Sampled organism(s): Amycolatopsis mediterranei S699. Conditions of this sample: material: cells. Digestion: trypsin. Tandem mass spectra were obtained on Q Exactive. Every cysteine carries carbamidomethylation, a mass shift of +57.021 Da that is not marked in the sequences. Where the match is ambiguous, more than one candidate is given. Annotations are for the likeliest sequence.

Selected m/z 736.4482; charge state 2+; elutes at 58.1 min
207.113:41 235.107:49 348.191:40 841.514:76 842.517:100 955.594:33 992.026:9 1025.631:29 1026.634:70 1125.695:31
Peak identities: 1025.63 (y9+) | 235.11 (b2+ +SF) | 348.19 (b3+ +L) | 841.51 (b8+) | 207.11 (a2+)
Top candidate: SFLVALPLITELR
Confidence: strong, 90%
Calculated monoisotopic mass: 1470.8810 Da
Precursor error: +0.6 ppm
Intensity explained: 49%
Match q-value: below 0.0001
From protein: Two-component system response regulator (RAM_00680, A0A9R0NQA8)
Residues: 213-225
Organism: Amycolatopsis mediterranei